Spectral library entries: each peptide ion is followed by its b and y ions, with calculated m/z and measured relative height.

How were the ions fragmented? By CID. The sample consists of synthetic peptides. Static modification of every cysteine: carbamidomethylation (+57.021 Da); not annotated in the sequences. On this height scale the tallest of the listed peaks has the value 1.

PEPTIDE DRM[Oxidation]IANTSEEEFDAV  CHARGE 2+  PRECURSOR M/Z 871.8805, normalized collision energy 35
304.150 = 0.010 y3; 419.171 = 0.020 b3; 451.219 = 0.040 y4; 532.255 = 0.100 b4; 580.261 = 0.040 y5; 582.253 = 0.010 b10 2+; 603.292 = 0.190 b5; 646.775 = 0.110 b11 2+; 709.304 = 0.060 y6; 717.335 = 0.120 b6;
720.309 = 0.120 b12 2+; 777.822 = 0.620 b13 2+; 813.341 = 1.000 b14 2+; 814.367 = 0.040 y14 2+; 818.383 = 0.160 b7; 838.346 = 0.070 y7; 905.415 = 0.090 b8; 925.379 = 0.050 y8; 1026.426 = 0.060 y9; 1034.457 = 0.200 b9;
1140.469 = 0.090 y10; 1163.500 = 0.160 b10; 1211.506 = 0.060 y11; 1292.542 = 0.200 b11; 1439.611 = 0.120 b12; 1554.638 = 0.020 b13

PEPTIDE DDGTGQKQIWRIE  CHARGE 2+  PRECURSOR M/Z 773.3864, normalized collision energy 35
231.061 = 0.030 b2; 389.130 = 0.050 b4; 417.246 = 0.120 y3; 446.152 = 0.010 b5; 472.228 = 0.030 b9 2+; 486.785 = 0.020 y7 2+; 550.814 = 0.020 y8 2+; 574.210 = 0.040 b6; 579.325 = 0.070 y9 2+; 603.325 = 0.270 y4;
629.849 = 0.070 y10 2+; 643.318 = 0.280 b11 2+; 658.359 = 1.000 y11 2+; 699.860 = 0.120 b12 2+; 702.305 = 0.050 b7; 715.873 = 0.440 y12 2+; 716.409 = 0.420 y5; 830.364 = 0.060 b8; 844.468 = 0.240 y6; 943.448 = 0.120 b9;
972.562 = 0.160 y7; 1100.621 = 0.040 y8; 1129.527 = 0.050 b10; 1157.643 = 0.050 y9; 1285.628 = 0.010 b11; 1315.712 = 0.030 y11

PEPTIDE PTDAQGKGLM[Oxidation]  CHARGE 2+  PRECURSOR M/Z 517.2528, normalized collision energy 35
166.053 = 0.300 y1; 199.108 = 0.320 b2; 279.137 = 0.100 y2; 314.135 = 0.560 b3; 336.159 = 0.200 y3; 360.689 = 0.020 y7 2+; 385.172 = 0.440 b4; 418.203 = 0.040 y8 2+; 434.730 = 0.260 b9 2+; 464.254 = 0.160 y4;
468.726 = 0.180 y9 2+; 521.275 = 0.100 y5; 570.252 = 0.060 b6; 649.334 = 0.240 y6; 698.347 = 0.300 b7; 720.371 = 0.460 y7; 755.368 = 0.060 b8; 835.398 = 1.000 y8; 868.452 = 0.640 b9; 936.445 = 0.340 y9

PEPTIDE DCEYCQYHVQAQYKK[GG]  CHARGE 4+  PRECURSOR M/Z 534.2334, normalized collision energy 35
184.776 = 0.020 y3 3+; 261.156 = 0.020 y1; 276.065 = 0.190 b2; 276.661 = 0.030 y3 2+; 340.690 = 0.010 y4 2+; 389.251 = 0.030 y2; 405.107 = 0.100 b3; 426.891 = 0.030 y9 3+; 440.238 = 0.010 y6 2+; 469.577 = 0.040 y10 3+;
489.772 = 0.050 y7 2+; 522.921 = 0.540 y11 3+; 552.314 = 0.110 y3; 558.301 = 0.220 y8 2+; 568.171 = 0.040 b4; 577.275 = 1.000 y12 3+; 578.695 = 0.020 b8 2+; 620.290 = 0.140 y13 3+; 628.229 = 0.010 b9 2+; 639.833 = 0.150 y9 2+;
673.633 = 0.010 y14 3+; 680.373 = 0.030 y4; 692.258 = 0.040 b10 2+; 703.862 = 0.120 y10 2+; 728.201 = 0.080 b5; 751.410 = 0.030 y5; 783.878 = 0.120 y11 2+; 791.806 = 0.020 b12 2+; 856.260 = 0.010 b6; 873.338 = 0.110 b13 2+

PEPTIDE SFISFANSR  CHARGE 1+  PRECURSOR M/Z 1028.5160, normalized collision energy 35
348.192 = 0.443 b3; 376.194 = 0.386 y3; 435.224 = 0.571 b4; 447.231 = 0.500 y4; 582.292 = 0.171 b5; 594.299 = 1.000 y5; 653.329 = 0.686 b6; 681.331 = 0.957 y6; 767.372 = 0.057 b7; 794.416 = 0.886 y7;
854.404 = 0.829 b8; 941.484 = 0.129 y8

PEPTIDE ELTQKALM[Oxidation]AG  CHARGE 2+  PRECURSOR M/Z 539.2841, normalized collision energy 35
243.134 = 0.069 b2; 294.112 = 0.264 y3; 336.190 = 0.034 b6 2+; 344.182 = 0.034 b3; 367.697 = 0.023 y7 2+; 407.196 = 0.149 y4; 418.221 = 0.287 y8 2+; 466.250 = 0.437 b8 2+; 472.240 = 0.126 b4; 474.763 = 0.069 y9 2+;
478.233 = 0.195 y5; 501.768 = 1.000 b9 2+; 600.335 = 0.057 b5; 606.328 = 0.195 y6; 671.372 = 0.057 b6; 734.387 = 0.138 y7; 784.456 = 0.138 b7; 835.434 = 0.287 y8; 931.492 = 0.115 b8; 948.518 = 0.023 y9

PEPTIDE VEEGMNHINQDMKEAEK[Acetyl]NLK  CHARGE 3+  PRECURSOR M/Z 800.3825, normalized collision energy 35
229.118 = 0.050 b2; 260.197 = 0.070 y2; 272.676 = 0.040 y4 2+; 358.161 = 0.060 b3; 372.716 = 0.050 y6 2+; 374.240 = 0.090 y3; 399.166 = 0.040 b7 2+; 415.182 = 0.090 b4; 437.237 = 0.030 y7 2+; 455.708 = 0.060 b8 2+;
501.285 = 0.150 y8 2+; 512.729 = 0.140 b9 2+; 544.345 = 0.230 y4; 546.223 = 0.050 b5; 566.805 = 0.870 y9 2+; 576.759 = 0.050 b10 2+; 624.319 = 0.110 y10 2+; 634.272 = 0.110 b11 2+; 660.266 = 0.180 b6; 673.388 = 0.160 y5;
688.348 = 0.110 y11 2+; 699.792 = 0.170 b12 2+; 744.425 = 0.450 y6; 745.369 = 0.530 y12 2+; 763.840 = 0.210 b13 2+; 801.911 = 0.010 y13 2+; 828.361 = 0.110 b14 2+; 863.880 = 0.110 b15 2+; 870.441 = 0.410 y14 2+; 873.468 = 0.560 y7;
910.409 = 0.330 b8; 927.462 = 0.440 y15 2+; 928.401 = 0.290 b16 2+; 992.983 = 0.310 y16 2+; 1001.563 = 0.180 y8; 1013.454 = 0.180 b17 2+; 1021.493 = 0.640 y17 2+; 1024.452 = 0.120 b9; 1070.475 = 0.200 b18 2+; 1086.015 = 1.000 y18 2+;
1127.017 = 0.150 b19 2+; 1132.603 = 0.140 y9; 1150.536 = 0.170 y19 2+; 1152.510 = 0.190 b10; 1247.630 = 0.070 y10; 1267.537 = 0.520 b11; 1398.578 = 0.110 b12; 1489.732 = 0.030 y12; 1526.673 = 0.010 b13

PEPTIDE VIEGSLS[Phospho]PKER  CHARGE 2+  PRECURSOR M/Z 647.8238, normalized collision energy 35
213.160 = 0.010 b2; 477.226 = 0.030 y8 2+; 529.309 = 0.070 y4; 541.748 = 0.030 y9 2+; 598.290 = 0.060 y10 2+; 599.340 = 1.000 b6; 696.308 = 0.030 y5; 953.445 = 0.020 y8; 1082.488 = 0.020 y9

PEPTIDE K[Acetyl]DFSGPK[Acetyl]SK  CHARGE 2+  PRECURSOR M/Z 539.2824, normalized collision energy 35
234.145 = 0.180 y2; 286.140 = 0.480 b2; 337.661 = 0.020 b6 2+; 396.716 = 0.030 y7 2+; 404.250 = 0.040 y3; 422.714 = 0.020 b7 2+; 433.208 = 0.530 b3; 454.230 = 0.030 y8 2+; 466.230 = 0.030 b8 2+; 501.303 = 0.290 y4;
520.240 = 0.220 b4; 558.325 = 0.690 y5; 577.262 = 0.090 b5; 645.357 = 0.760 y6; 674.314 = 0.020 b6; 792.425 = 1.000 y7; 844.420 = 0.250 b7; 907.452 = 0.170 y8; 931.452 = 0.120 b8

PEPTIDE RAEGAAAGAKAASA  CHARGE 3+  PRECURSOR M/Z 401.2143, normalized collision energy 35
177.087 = 0.100 y2; 259.650 = 0.030 y6 2+; 278.646 = 0.200 b6 2+; 288.161 = 0.400 y7 2+; 314.164 = 0.860 b7 2+; 319.161 = 0.020 y4; 323.680 = 0.760 y8 2+; 342.675 = 0.230 b8 2+; 357.188 = 0.020 b3; 359.198 = 0.020 y9 2+;
378.193 = 0.170 b9 2+; 442.241 = 0.060 b10 2+; 447.256 = 0.220 y5; 477.759 = 0.050 b11 2+; 485.247 = 0.030 b5; 487.749 = 0.010 y12 2+; 513.278 = 0.440 b12 2+; 518.293 = 0.200 y6; 556.284 = 1.000 b6; 575.315 = 0.630 y7;
627.321 = 0.290 b7; 646.352 = 0.070 y8; 684.342 = 0.040 b8; 755.379 = 0.040 b9

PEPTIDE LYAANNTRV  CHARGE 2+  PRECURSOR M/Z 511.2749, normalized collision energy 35
274.187 = 0.040 y2; 277.155 = 0.380 b2; 348.192 = 0.190 b3; 373.201 = 0.070 y7 2+; 375.235 = 0.060 y3; 419.229 = 0.070 b4; 452.735 = 0.240 b8 2+; 454.733 = 0.110 y8 2+; 489.278 = 0.120 y4; 533.272 = 0.020 b5;
603.321 = 0.240 y5; 647.315 = 0.020 b6; 674.358 = 0.310 y6; 745.395 = 1.000 y7; 908.458 = 0.030 y8

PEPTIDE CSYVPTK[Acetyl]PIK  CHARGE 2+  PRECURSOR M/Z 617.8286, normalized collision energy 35
248.070 = 0.040 b2; 357.250 = 0.050 y3; 363.231 = 0.010 y6 2+; 411.133 = 0.300 b3; 494.297 = 0.010 y8 2+; 510.202 = 0.380 b4; 527.355 = 0.010 y4; 628.403 = 0.010 y5; 725.456 = 1.000 y6; 824.524 = 0.170 y7;
878.408 = 0.050 b7; 987.587 = 0.120 y8; 1088.544 = 0.040 b9

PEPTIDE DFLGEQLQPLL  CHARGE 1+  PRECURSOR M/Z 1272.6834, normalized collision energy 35
470.297 = 0.030 y4; 562.251 = 0.030 b5; 583.381 = 0.010 y5; 690.309 = 0.090 b6; 711.440 = 0.010 y6; 803.393 = 0.300 b7; 897.504 = 0.040 y8; 931.452 = 1.000 b8; 1010.588 = 0.040 y9; 1028.505 = 0.050 b9;
1141.589 = 0.290 b10; 1157.656 = 0.010 y10

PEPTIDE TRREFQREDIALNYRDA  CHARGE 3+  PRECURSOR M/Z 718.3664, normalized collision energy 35
258.156 = 0.083 b2; 414.257 = 0.417 b3; 487.768 = 0.500 b7 2+; 524.246 = 0.083 y4; 543.300 = 0.125 b4; 552.289 = 0.208 b8 2+; 590.286 = 0.042 y10 2+; 609.802 = 0.958 b9 2+; 638.289 = 0.250 y5; 666.344 = 0.167 b10 2+;
668.336 = 0.250 y11 2+; 690.368 = 0.292 b5; 701.863 = 0.250 b11 2+; 751.373 = 0.083 y6; 758.405 = 0.083 b12 2+; 805.900 = 0.250 y13 2+; 815.426 = 0.083 b13 2+; 818.427 = 0.083 b6; 822.410 = 0.208 y7; 870.421 = 0.375 y14 2+;
896.958 = 0.083 b14 2+; 935.495 = 1.000 y8; 948.472 = 0.167 y15 2+; 974.528 = 0.042 b7; 1032.522 = 0.083 b16 2+; 1050.521 = 0.167 y9; 1179.564 = 0.125 y10